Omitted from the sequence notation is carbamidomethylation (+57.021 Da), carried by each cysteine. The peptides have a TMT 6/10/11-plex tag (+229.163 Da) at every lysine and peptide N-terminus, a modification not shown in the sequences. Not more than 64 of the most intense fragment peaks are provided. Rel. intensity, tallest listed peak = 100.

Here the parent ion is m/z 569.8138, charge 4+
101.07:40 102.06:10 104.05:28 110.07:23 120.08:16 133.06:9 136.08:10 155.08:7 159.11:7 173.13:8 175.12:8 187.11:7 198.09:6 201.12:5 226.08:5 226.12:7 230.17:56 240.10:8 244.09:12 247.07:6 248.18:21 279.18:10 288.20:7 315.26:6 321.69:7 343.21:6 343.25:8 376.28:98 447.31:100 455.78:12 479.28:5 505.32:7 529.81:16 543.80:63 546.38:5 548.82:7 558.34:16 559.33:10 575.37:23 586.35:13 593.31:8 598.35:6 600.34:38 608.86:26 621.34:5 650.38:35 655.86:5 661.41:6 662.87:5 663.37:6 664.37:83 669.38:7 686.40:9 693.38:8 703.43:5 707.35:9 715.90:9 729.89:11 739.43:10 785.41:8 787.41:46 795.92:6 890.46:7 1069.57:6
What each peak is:
376.28 → y1
447.31 → y2
575.37 → y3
703.43 → y4
343.25 → b1
559.33 → b3
479.28 → b6++
543.80 → b7++
600.34 → b8++
664.37 → b9++
729.89 → b10++
787.41 → b11++
558.34 → y3-NH3
686.40 → y4-NH3
1069.57 → b7-NH3
655.86 → b9-NH3++
315.26 → a1
244.09 → internal DQ
247.07 → internal MD
101.07 → Q immonium
102.06 → E immonium
104.05 → M immonium
230.17 → tag ion
Candidate: ISELREELQMDQQAK - confident, 99%
Precursor mass error: +0.6 ppm; Bond coverage: 11 of 14; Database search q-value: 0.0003; Protein: Golgin subfamily A member 4 (Golga4, Q91VW5); Residues: 210-224; Taxon: Mus musculus; Neutral mass: 2275.226 Da

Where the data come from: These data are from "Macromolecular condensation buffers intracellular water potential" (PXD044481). Source species: Mus musculus. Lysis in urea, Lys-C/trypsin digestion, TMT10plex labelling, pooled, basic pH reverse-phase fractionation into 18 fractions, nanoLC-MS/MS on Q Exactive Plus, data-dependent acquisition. Recorded for this sample: material: primary lung fibroblasts; tmt channels: control, hypoosmotic, hyperosmotic, low temperature, high temperature (duplicates) mixed in one run. Digestion protease: trypsin. The experiment used HCD for fragmentation.